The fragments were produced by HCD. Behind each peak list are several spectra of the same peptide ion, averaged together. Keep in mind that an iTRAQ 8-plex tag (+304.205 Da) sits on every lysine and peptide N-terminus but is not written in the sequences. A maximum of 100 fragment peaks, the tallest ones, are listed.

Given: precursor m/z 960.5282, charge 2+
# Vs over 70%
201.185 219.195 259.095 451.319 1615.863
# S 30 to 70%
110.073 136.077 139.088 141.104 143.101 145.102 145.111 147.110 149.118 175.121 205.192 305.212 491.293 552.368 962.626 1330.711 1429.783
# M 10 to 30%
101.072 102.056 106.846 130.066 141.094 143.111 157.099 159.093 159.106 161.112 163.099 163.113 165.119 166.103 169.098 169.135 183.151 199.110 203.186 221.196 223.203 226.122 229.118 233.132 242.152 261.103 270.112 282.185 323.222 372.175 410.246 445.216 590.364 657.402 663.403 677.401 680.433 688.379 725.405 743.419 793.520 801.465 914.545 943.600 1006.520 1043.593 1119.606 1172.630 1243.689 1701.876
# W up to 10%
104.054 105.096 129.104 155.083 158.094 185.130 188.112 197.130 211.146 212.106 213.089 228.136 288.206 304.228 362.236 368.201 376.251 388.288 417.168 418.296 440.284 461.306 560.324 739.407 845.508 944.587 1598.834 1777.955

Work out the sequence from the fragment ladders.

Precursor record: m/z 960.5282 | charge 2+ | neutral mass 1919.042 Da.

The y series goes from the C-terminus, and its starting value is water plus a proton (19.018):
y1 175.121: +156.103 = R
y2 288.206: +113.085 = L/I
y(n) 560.324: +272.118 = an open gap
y(n) 688.379: +128.055 = Q
y(n) 801.465: +113.086 = L/I
y(n) 914.545: +113.080 = L/I
y(n) 1043.593: +129.048 = E
y(n) 1172.630: +129.037 = E
y(n) 1330.711: +158.081 = possibly A + S, or G + T (order not shown)
y(n) 1429.783: +99.072 = V
Remaining mass between the last y ion and MH+: 490.27 = W with the terminal +304.21

The b series is read from the N-terminus and starts from a proton (1.007):
b1 491.293: +490.286 = W with the terminal +304.21
b2 590.364: +99.071 = V
b3 677.401: +87.037 = S
b(n) 1006.520: +329.119 = an open gap
b(n) 1119.606: +113.086 = L/I

From b 677.401, y 1172.630 and the neutral mass: 71.03 = A

Result: WVSAEELLQ[272.118 Da]LR, incomplete where a mass is shown. L stands for leucine or isoleucine, which have the same mass.

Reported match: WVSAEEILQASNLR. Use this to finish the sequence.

The gap of 272.118 is ASN, calculated 272.112.
The peptide's calculated mass is 1919.042 Da.

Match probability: 99%
Peak labels:
101.072: imm. Q
102.056: imm. E
158.094: y1-17
159.093: imm. W
175.121: y1
288.206: y2
305.212: whole tag
372.175: EEI internal
417.168: SAEE internal
491.293: b1
560.324: y5
590.364: b2
677.401: b3
688.379: y6
801.465: y7
914.545: y8
1006.520: b6
1043.593: y9
1119.606: b7
1172.630: y10
1243.689: y11
1330.711: y12
1429.783: y13
1615.863: b12-17